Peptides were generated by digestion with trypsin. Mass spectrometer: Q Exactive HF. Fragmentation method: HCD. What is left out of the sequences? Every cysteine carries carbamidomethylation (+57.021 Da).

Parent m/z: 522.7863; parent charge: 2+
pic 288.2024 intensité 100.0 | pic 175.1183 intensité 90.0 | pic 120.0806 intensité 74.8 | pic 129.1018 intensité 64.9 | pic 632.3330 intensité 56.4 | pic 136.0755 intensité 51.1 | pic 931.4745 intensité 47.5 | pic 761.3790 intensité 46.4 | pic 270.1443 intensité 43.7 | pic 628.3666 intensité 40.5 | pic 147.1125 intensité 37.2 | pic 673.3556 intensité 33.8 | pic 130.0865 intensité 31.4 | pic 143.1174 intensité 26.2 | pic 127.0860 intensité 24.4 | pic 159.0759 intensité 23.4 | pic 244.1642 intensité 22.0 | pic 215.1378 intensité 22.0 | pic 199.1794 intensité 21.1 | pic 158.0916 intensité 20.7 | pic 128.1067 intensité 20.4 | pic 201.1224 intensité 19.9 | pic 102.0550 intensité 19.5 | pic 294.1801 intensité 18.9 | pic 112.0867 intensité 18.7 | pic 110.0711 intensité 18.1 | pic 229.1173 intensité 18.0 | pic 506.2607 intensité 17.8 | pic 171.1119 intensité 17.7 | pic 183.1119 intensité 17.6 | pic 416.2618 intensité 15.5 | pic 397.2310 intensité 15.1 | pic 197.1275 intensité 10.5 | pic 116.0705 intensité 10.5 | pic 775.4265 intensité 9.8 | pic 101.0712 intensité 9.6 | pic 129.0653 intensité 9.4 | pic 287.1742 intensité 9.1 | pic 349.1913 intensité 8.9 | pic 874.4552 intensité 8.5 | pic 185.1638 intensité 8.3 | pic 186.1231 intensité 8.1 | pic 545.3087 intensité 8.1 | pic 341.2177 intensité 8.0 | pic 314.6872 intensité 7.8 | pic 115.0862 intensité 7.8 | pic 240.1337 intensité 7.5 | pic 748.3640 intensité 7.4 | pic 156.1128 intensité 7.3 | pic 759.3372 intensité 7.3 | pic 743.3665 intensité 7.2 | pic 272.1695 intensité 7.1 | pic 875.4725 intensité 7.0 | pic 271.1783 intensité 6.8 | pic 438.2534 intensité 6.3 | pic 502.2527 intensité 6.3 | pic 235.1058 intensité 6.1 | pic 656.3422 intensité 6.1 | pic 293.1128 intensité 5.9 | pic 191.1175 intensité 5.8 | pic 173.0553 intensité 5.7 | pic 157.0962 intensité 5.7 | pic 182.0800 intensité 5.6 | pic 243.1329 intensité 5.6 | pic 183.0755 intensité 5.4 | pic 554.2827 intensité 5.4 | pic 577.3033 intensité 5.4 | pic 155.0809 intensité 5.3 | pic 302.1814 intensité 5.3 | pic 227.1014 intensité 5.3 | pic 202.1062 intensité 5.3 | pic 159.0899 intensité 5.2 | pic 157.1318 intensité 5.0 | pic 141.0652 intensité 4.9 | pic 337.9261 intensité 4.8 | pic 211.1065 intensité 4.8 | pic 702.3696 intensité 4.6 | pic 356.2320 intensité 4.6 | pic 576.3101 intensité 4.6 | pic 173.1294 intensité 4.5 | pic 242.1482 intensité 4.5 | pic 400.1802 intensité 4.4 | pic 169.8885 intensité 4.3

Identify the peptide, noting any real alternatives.
LGLESEQLR (99%)

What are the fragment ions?
  101.0712 imm Q
  102.0550 imm E
  112.0867 imm R-NH3
  143.1174 a2
  158.0916 y1-NH3
  171.1119 b2
  175.1183 y1
  271.1783 y2-NH3
  288.2024 y2
  416.2618 y3
  545.3087 y4
  632.3330 y5
  743.3665 y6-H2O
  761.3790 y6
  874.4552 y7
  931.4745 y8